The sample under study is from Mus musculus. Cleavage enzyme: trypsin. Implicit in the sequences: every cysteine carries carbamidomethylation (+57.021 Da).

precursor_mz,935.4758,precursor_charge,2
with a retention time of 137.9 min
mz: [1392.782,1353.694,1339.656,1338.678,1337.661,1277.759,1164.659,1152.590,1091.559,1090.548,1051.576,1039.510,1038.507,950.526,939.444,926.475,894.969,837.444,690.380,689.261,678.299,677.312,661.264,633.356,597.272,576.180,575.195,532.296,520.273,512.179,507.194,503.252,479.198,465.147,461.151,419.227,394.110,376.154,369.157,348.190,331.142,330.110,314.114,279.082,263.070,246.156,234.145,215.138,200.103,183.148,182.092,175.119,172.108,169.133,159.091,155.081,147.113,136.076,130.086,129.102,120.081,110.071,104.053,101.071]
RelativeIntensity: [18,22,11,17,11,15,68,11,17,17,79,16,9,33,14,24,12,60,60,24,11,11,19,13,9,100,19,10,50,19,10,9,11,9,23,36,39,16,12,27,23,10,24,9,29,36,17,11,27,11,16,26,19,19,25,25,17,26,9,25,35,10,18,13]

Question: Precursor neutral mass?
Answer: (m/z − 1.00728) × 2 = 1868.937 Da.

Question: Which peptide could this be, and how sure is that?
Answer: QAMM[+15.9949]DIITLFGLTANSK
Chance of being right: 0.95
Alternatives: none in contention

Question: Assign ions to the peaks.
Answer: 101.071 a1 | 104.053 immonium M | 120.081 immonium F | 129.102 y1-H2O | 130.086 y1-NH3 | 147.113 y1 | 172.108 a2 | 182.092 b2-H2O | 200.103 b2 | 215.138 int. IT | 234.145 y2 | 263.070 int. M[+15.9949]D | 279.082 int. MM[+15.9949] | 314.114 b3-NH3 | 331.142 b3 | 348.190 y3 | 376.154 int. M[+15.9949]DI | 394.110 int. MM[+15.9949]D | 419.227 y4 | 461.151 b4-NH3 | 465.147 int. AMM[+15.9949]D | 503.252 y5-NH3 | 507.194 int. MM[+15.9949]DI | 520.273 y5 | 575.195 b5-H2O | 576.180 b5-NH3 | 633.356 y6 | 689.261 b6-NH3 | 690.380 y7 | 837.444 y8 | 926.475 prec-H2O 2+ | 950.526 y9 | 1051.576 y10 | 1164.659 y11 | 1277.759 y12 | 1392.782 y13

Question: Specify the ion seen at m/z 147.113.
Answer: The peak at m/z 147.113 belongs to y1, i.e. the last residue (K), charge 1+.